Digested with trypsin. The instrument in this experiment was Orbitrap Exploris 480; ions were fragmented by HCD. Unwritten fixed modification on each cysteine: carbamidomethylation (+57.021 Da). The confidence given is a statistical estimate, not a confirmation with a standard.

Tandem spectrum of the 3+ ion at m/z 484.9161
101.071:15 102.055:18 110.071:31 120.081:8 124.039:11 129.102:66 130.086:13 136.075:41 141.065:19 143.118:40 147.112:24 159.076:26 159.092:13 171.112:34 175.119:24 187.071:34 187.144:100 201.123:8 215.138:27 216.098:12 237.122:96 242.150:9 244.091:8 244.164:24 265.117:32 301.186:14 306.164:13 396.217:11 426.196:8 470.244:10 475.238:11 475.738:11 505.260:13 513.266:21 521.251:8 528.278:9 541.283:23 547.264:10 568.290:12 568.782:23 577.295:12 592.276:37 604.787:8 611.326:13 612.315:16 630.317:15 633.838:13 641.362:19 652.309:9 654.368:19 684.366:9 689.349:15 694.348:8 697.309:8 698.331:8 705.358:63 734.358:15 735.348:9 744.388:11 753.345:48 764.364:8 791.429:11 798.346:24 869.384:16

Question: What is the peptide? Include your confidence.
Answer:
1. GELQAYHLAHSAR, 99%

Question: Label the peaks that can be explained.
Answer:
101.071  Imm-Q
102.055  Imm-E
110.071  Imm-H
136.075  Imm-Y
159.076  a2
175.119  y1
187.071  b2
396.217  y7^2
470.244  y4
513.266  y9^2
541.283  y5
568.290  y10-18^2
568.782  y10-17^2
577.295  y10^2
633.838  y11^2
654.368  y6
689.349  y12-18^2
791.429  y7

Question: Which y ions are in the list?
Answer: y1, y4, y5, y6, y7, y9, y10 and y11.

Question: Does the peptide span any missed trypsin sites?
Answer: No missed cleavages.

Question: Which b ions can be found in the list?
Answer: b2.

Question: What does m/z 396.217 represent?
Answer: m/z: 396.217 | Ion: y7^2 | Description: the last 7 residues (HLAHSAR), charge 2+